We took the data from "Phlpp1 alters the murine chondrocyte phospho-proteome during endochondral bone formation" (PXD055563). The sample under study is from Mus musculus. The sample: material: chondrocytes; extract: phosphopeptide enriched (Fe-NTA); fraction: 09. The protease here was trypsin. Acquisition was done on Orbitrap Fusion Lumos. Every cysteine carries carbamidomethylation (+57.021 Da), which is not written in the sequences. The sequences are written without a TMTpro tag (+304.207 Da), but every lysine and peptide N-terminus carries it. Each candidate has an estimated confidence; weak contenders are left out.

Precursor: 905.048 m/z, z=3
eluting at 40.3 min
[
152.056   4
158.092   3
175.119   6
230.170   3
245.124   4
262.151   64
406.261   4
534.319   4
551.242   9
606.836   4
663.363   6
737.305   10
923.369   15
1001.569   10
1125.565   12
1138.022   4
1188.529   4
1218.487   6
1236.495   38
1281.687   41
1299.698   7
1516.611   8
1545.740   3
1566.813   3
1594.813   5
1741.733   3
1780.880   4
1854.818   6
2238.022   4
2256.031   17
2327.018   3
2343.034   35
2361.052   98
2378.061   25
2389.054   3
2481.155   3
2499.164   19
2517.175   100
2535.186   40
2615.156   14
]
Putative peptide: TQEIS(ph)RPNS(ph)PSEGEGESSDSR
Certainty: fairly confident, 90%
Also possible: TQEIS(ph)RPNSPS(ph)EGEGESSDSR (doubtful, 10%)
Same sequence; the site is what is uncertain.
Theoretical neutral mass: 2712.1238 Da | Share of listed intensity explained: 30% | Backbone bonds with an ion: 9 of 20 | Taxon: Mus musculus | Precursor neutral mass: 2712.122 Da
What each peak is, assuming the first: 175.119: y1 | 262.151: y2 | 551.242: y5 | 737.305: y7 | 923.369: y9 | 1236.495: y12 | 406.261: b1 | 534.319: b2 | 663.363: b3 | 158.092: y1-NH3 | 245.124: y2-NH3 | 1218.487: y12-H2O | 1516.611: y15-H3PO4 | 1001.569: b6-H3PO4 | 606.836: b8-H3PO4 2+